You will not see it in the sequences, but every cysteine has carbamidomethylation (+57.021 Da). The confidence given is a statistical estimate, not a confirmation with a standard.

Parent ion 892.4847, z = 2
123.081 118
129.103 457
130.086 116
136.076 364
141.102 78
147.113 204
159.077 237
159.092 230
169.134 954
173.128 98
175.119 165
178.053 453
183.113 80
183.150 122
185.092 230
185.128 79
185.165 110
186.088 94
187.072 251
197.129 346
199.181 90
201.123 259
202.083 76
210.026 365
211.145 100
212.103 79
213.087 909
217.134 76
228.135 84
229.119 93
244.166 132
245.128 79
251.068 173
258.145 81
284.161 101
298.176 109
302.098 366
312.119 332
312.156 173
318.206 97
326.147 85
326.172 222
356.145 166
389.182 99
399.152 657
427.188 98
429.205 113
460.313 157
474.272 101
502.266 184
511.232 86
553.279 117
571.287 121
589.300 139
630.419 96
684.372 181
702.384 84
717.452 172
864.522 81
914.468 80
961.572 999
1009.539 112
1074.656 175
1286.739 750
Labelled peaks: no assignments
Proposed peptide: none found
Measured neutral mass: 1782.955 Da

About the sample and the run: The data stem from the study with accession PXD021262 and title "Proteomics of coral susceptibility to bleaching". Conditions of this sample: organism: Montipora capitata; material: coral tissue and skeletal matrix. Proteolysis was carried out with trypsin. Spectra were recorded on Q Exactive using HCD fragmentation.